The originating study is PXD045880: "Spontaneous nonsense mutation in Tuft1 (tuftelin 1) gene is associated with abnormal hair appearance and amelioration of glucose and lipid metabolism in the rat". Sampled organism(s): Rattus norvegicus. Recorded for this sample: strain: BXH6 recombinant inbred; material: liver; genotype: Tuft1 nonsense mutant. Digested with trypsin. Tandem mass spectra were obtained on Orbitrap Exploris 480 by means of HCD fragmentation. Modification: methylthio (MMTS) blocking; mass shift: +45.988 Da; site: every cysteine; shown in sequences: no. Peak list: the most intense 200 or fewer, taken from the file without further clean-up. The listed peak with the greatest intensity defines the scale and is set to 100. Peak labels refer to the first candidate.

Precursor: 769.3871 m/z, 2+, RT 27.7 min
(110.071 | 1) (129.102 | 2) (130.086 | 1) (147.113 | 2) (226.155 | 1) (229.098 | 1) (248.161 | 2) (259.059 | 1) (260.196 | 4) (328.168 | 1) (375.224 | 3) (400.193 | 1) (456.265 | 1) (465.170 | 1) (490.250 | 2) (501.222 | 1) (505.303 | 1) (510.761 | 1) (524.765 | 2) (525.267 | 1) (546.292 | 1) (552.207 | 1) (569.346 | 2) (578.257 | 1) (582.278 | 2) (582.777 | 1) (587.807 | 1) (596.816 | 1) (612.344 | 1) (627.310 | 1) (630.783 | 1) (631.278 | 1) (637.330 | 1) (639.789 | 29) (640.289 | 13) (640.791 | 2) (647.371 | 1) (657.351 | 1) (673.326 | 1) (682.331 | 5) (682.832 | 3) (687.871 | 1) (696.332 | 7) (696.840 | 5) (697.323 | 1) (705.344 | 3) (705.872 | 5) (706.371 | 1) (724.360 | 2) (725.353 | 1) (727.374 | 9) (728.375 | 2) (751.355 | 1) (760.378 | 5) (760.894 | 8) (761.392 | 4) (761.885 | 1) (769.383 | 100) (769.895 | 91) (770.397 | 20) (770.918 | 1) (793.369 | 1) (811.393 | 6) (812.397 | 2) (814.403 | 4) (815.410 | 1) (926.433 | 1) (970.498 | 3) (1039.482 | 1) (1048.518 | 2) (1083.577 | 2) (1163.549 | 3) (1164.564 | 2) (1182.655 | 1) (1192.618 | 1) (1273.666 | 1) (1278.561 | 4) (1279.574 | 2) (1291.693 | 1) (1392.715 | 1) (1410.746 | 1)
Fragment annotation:
  147.113 y1
  260.196 y2
  375.224 y3
  490.250 y4
  627.310 y5
  724.360 y6
  811.393 y7
  926.433 y8
  400.193 b4
  612.344 b6
  727.374 b7
  814.403 b8
  1048.518 b10
  524.765 b10++
  1163.549 b11
  582.278 b11++
  1278.561 b12
  639.789 b12++
  696.332 b13++
  129.102 y1-H2O
  130.086 y1-NH3
  682.331 y13-H2O++
  630.783 b12-H2O++
  760.378 p-H2O++
  769.383 p++
  465.170 internal PHDD
  578.257 internal PHDDI
  110.071 immonium H
  525.267 b10++ isotope
  582.777 b11++ isotope
  640.289 b12++ isotope
  640.791 b12++ 2nd isotope
  682.832 y13-H2O++ isotope
  728.375 b7 isotope
  812.397 y7 isotope
  815.410 b8 isotope
  1279.574 b12 isotope
Assignment: RGGEVLDSPHDDIK (confidence 0.99)
Chemical formula: C64H104N20O24; Calculated monoisotopic mass: 1536.7532 Da; Error: +4.2 ppm; Intensity explained: 57%; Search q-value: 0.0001; Source protein: ATP-dependent clpX-like chaperone, mitochondrial (Clpx, Q5U2U0); Species: Rattus norvegicus; Order not shown by the fragments: R1-E4, V5-L6